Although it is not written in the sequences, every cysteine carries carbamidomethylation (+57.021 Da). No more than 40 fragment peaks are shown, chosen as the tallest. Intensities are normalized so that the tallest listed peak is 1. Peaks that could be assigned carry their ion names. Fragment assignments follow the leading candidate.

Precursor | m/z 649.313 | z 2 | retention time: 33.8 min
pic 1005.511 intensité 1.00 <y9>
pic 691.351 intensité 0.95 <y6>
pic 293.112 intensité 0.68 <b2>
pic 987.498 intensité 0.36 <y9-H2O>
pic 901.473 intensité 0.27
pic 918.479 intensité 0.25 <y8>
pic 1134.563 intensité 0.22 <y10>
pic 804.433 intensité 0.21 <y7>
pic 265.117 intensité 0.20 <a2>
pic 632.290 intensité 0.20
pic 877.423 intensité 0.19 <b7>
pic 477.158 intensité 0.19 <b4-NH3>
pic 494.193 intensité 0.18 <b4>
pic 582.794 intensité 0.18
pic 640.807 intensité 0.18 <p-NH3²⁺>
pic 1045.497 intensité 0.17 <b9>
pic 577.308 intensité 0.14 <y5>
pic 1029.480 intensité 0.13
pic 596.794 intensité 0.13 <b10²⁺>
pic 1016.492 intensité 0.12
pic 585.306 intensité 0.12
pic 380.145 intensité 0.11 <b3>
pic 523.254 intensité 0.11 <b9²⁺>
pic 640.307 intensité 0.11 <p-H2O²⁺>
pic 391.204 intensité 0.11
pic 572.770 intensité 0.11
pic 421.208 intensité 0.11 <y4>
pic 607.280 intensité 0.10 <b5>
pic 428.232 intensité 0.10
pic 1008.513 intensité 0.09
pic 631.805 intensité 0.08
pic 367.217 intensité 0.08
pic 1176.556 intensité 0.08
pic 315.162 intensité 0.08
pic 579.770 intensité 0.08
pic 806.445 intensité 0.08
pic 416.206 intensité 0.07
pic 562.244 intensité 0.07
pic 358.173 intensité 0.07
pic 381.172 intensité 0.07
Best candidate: YESNINRPAFS
Certainty: 99%
Calculated monoisotopic mass: 1296.6099 Da; Cleavages seen: 9 of 10; Protein: Alpha-ketoglutarate decarboxylase (SAMN05444388_101693, A0A1M5H4P3); Observed mass: 1296.611 Da; Order not fixed by the main ion series: P8-A9

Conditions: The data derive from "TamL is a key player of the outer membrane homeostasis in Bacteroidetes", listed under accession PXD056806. This one is from Flavobacterium johnsoniae. Conditions of this sample: medium: CYE medium. Enzyme used for proteolysis: trypsin. Recorded on timsTOF Pro.